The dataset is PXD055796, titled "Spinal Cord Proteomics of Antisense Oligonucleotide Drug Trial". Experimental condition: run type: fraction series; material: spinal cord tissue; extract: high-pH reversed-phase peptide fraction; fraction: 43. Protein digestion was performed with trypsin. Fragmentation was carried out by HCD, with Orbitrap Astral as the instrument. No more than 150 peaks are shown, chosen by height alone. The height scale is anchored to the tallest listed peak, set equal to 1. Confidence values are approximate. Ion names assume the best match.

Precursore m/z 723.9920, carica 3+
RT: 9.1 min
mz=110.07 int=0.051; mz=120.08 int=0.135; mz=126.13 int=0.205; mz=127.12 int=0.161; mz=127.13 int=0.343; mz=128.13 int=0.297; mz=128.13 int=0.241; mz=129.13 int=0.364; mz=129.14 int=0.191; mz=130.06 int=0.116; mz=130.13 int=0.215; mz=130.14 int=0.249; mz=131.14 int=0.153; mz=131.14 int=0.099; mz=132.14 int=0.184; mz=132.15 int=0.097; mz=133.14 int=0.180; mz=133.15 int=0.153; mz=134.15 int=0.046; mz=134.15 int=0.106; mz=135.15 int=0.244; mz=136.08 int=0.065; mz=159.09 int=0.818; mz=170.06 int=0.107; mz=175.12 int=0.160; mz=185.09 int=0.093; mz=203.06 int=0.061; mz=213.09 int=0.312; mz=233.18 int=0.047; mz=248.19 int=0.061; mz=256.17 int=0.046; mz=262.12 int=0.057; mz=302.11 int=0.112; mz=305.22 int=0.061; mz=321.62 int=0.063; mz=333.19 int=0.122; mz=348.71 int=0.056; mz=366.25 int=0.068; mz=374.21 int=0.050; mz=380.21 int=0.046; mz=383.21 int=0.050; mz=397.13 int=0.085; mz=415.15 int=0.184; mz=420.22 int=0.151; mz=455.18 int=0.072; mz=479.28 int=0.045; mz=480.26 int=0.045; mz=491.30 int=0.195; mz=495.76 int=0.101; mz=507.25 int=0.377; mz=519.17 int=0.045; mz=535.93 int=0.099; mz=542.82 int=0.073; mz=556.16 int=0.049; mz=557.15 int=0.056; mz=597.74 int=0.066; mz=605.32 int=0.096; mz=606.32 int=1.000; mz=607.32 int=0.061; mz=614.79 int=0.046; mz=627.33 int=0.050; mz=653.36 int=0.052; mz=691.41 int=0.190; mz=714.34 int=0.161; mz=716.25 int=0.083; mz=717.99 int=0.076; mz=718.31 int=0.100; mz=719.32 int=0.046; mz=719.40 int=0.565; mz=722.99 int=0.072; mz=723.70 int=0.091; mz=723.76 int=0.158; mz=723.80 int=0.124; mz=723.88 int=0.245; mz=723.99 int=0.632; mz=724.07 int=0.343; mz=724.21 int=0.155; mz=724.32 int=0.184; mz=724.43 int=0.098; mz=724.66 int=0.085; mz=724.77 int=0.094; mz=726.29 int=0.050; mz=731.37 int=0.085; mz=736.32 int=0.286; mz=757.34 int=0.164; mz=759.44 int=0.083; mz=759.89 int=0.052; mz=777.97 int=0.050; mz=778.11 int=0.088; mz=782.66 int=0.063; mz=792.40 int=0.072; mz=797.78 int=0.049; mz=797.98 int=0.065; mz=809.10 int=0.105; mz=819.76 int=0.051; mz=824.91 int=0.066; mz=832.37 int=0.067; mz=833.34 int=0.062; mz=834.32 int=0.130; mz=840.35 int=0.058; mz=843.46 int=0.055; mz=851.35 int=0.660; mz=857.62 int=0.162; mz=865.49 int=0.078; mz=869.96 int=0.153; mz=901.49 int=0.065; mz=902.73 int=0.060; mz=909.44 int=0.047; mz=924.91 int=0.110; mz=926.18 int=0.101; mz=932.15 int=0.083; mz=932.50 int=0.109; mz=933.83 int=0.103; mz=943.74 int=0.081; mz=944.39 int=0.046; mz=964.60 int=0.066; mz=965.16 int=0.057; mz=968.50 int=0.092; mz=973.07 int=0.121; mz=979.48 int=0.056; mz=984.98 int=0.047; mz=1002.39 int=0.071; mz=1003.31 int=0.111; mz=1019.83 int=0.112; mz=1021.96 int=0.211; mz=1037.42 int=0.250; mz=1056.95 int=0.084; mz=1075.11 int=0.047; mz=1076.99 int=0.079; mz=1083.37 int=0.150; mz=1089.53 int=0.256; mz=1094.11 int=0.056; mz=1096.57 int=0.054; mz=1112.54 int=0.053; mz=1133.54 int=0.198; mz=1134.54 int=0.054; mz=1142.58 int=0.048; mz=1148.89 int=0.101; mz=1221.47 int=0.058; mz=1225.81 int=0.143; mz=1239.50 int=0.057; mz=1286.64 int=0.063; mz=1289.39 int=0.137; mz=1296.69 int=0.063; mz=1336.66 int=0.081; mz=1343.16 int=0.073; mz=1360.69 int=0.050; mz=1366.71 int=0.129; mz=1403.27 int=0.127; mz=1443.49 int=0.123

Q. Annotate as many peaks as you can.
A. reporter ion at 126.13 | reporter ion at 127.12 | reporter ion at 127.13 | reporter ion at 128.13 | reporter ion at 128.13 | reporter ion at 129.13 | reporter ion at 129.14 | reporter ion at 130.13 | reporter ion at 130.14 | reporter ion at 131.14 | reporter ion at 131.14 | reporter ion at 132.14 | reporter ion at 132.15 | reporter ion at 133.14 | reporter ion at 133.15 | reporter ion at 134.15 | reporter ion at 134.15 | reporter ion at 135.15 | imm. W at 159.09 | y1 at 175.12 | internal PD-CO at 185.09 | internal DS at 203.06 | internal PD at 213.09 | internal DW at 302.11 | y3 at 333.19 | internal PDSD at 415.15 | y4 at 420.22 | b1 at 491.30 | y5 at 507.25 | b2 at 606.32 | b2 iso1 at 607.32 | a3 at 691.41 | internal PDSDWD at 716.25 | prec-H2O+++ at 717.99 | prec-NH3+++ at 718.31 | b3 at 719.40 | prec+++ at 723.99 | prec+++ iso1 at 724.32 | prec+++ iso2 at 724.66 | y13++ at 726.29 | y7 at 736.32 | y8-H2O at 833.34 | y8-NH3 at 834.32 | y15++ at 840.35 | y8 at 851.35 | y9 at 1037.42 | b7 at 1133.54 | b7 iso1 at 1134.54 | y11-H2O at 1221.47 | y11 at 1239.50

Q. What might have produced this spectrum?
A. [+304.2071]-WDLPDSDWDNDSSSAR (0.99)

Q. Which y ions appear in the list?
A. y1, y3, y4, y5, y7, y8, y9, y11, y13 and y15.

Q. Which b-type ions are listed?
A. b1, b2, b3 and b7.

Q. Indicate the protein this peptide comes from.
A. Spectrin beta chain, non-erythrocytic 2 (SPTBN2, O15020), residues 26 to 41.

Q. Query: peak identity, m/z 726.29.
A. m/z 726.29 = y13++; the last 13 residues (PDSDWDNDSSSAR), charge 2+.